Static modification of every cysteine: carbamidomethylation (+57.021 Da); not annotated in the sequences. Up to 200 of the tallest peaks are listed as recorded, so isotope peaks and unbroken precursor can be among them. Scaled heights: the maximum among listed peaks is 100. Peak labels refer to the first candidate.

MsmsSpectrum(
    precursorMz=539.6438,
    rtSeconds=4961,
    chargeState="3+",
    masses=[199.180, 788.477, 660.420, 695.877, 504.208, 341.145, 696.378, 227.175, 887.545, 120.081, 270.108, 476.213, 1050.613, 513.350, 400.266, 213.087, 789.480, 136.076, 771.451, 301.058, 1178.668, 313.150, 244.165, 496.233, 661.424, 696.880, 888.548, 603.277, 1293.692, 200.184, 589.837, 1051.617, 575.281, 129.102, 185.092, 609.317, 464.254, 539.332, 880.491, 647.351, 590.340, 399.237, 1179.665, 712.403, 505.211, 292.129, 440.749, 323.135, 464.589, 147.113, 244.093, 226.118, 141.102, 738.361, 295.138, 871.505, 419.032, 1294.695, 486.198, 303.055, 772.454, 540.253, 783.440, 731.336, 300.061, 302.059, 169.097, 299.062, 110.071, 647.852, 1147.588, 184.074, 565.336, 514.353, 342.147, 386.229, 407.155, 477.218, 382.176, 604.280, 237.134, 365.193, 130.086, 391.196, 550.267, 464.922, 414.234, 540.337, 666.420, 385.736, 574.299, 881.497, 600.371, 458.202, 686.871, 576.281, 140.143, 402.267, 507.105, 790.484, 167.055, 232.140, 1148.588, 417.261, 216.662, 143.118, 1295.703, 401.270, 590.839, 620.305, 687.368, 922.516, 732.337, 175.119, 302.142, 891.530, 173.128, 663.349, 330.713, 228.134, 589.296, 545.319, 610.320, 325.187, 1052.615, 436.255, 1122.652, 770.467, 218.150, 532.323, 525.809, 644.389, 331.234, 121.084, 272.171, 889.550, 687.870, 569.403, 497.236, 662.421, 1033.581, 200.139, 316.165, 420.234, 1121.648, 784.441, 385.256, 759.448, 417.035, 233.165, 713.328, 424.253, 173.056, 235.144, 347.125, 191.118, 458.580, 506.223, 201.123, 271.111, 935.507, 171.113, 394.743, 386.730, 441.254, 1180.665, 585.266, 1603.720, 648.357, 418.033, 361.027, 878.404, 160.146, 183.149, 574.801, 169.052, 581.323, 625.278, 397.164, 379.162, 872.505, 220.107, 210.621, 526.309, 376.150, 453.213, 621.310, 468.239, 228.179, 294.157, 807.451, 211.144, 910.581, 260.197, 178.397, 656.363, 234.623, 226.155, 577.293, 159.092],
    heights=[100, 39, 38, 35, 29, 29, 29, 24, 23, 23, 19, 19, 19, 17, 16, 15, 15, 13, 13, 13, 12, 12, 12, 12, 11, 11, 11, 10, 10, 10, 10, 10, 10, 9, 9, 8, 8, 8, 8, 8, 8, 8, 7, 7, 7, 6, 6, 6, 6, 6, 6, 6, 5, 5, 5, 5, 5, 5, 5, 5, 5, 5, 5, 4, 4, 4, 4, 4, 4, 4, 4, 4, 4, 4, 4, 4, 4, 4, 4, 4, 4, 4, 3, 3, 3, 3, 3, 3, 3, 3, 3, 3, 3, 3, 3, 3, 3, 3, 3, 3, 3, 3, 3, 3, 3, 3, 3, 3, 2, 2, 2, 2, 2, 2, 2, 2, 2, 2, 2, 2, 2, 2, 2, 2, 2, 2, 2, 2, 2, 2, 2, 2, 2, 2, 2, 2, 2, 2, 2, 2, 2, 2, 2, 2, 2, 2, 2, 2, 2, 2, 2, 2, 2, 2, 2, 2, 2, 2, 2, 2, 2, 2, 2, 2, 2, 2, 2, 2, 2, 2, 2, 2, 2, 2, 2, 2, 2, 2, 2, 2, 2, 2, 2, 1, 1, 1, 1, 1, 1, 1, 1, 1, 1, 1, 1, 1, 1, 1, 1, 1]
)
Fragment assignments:
- y1, 147.113
- y2, 244.165
- y3, 400.266
- y4, 513.350
- y5, 660.420
- y5++, 330.713
- y6, 788.477
- y6++, 394.743
- y7, 887.545
- y8, 1050.613
- y8++, 525.809
- y9, 1121.648
- y10, 1178.668
- y10++, 589.837
- y11, 1293.692
- y11++, 647.351
- y12++, 695.877
- y12+++, 464.254
- b2, 227.175
- y1-H2O, 129.102
- y1-NH3, 130.086
- y2-H2O, 226.155
- y6-NH3, 771.451
- y6-NH3++, 386.229
- y8-NH3, 1033.581
- y10-NH3++, 581.323
- y12-H2O++, 686.871
- a2, 199.180
- int. DG, 173.056
- int. IP-CO, 183.149
- int. PD-CO, 185.092
- int. VQ-CO, 200.139
- int. IP, 211.144
- int. PD, 213.087
- int. VQ, 228.134
- int. DGA, 244.093
- int. PDG, 270.108
- int. GAY, 292.129
- int. PDGA, 341.145
- int. YVQ, 391.196
- int. DGAY, 407.155
- int. FIR, 417.261
- int. PDGAY, 504.208
- int. QFIR, 545.319
- int. PDGAYV, 603.277
- F immonium, 120.081
- Y immonium, 136.076
- F immonium 13C, 121.084
- a2 13C, 200.184
- b2 13C, 228.179
- int. PDG 13C, 271.111
- int. PDGA 13C, 342.147
- y6-NH3++ 13C, 386.730
- y3 13C, 401.270
- y12+++ 13C, 464.589
- y12+++ 13C2, 464.922
- int. PDGAY 13C, 505.211
- y4 13C, 514.353
- y8++ 13C, 526.309
- y10++ 13C, 590.340
- y10++ 13C2, 590.839
- int. PDGAYV 13C, 604.280
- y11++ 13C, 647.852
- y11++ 13C2, 648.357
- y5 13C, 661.424
- y5 13C2, 662.421
- y12-H2O++ 13C, 687.368
- y12-H2O++ 13C2, 687.870
- y12++ 13C, 696.378
- y12++ 13C2, 696.880
- y6-NH3 13C, 772.454
- y6 13C, 789.480
- y6 13C2, 790.484
- y7 13C, 888.548
- y7 13C2, 889.550
- y8 13C, 1051.617
- y8 13C2, 1052.615
- y9 13C, 1122.652
- y10 13C, 1179.665
- y10 13C2, 1180.665
- y11 13C, 1294.695
- y11 13C2, 1295.703
Sequence: LIPDGAYVQFIRPK (99%)
Calculated monoisotopic mass: 1615.9086 Da
Error: +0.6 ppm
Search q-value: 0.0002
Protein match: 60s ribosomal protein l10 (A0A0F7SYR7)
Organism: Phaffia rhodozyma

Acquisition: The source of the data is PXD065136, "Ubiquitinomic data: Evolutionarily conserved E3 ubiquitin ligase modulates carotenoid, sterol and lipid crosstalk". Species of origin: Phaffia rhodozyma. The sample: strain: CBS 6938; material: cells; time: 12 h culture; extract: K-ε-GG ubiquitin remnant peptide enrichment. Digest: trypsin. Acquired on Q Exactive HF-X with HCD.